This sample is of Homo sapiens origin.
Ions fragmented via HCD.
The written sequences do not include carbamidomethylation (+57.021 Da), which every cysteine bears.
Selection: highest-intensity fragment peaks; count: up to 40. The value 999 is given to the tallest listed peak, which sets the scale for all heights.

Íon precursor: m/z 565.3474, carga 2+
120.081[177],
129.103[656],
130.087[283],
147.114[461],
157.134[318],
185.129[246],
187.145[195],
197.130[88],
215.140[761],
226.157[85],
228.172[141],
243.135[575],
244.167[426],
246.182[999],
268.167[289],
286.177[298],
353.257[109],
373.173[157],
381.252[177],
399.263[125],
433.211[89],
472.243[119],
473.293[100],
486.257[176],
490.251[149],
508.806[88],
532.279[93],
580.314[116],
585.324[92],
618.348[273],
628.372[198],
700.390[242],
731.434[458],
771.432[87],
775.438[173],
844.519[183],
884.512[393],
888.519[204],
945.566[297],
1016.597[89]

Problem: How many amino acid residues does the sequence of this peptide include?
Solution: Residue count: 10.

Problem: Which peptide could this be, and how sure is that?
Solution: LATLLKEDVK
Estimated probability: 0.99

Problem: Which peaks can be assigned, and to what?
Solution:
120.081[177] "?",
129.103[656] "y1-H2O",
130.087[283] "y1-NH3",
147.114[461] "y1",
157.134[318] "a2",
185.129[246] "b2",
187.145[195] "int. TL-CO",
197.130[88] "int. TL-H2O",
215.140[761] "int. TL",
226.157[85] "?",
228.172[141] "y2-H2O",
243.135[575] "?",
244.167[426] "?",
246.182[999] "y2",
268.167[289] "b3-H2O",
286.177[298] "b3",
353.257[109] "?",
373.173[157] "int. KED",
381.252[177] "b4-H2O",
399.263[125] "b4",
433.211[89] "?",
472.243[119] "y4-H2O",
473.293[100] "?",
486.257[176] "int. LKED",
490.251[149] "y4",
508.806[88] "y9 2+",
532.279[93] "?",
580.314[116] "?",
585.324[92] "?",
618.348[273] "y5",
628.372[198] "?",
700.390[242] "?",
731.434[458] "y6",
771.432[87] "?",
775.438[173] "?",
844.519[183] "y7",
884.512[393] "b8",
888.519[204] "?",
945.566[297] "y8",
1016.597[89] "y9"

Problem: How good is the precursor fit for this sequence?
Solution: The theoretical m/z is 565.3450, which gives an error of +4.3 ppm.

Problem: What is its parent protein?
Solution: Aspartate--tRNA ligase, mitochondrial (DARS2, Q6PI48), residues 553 to 562.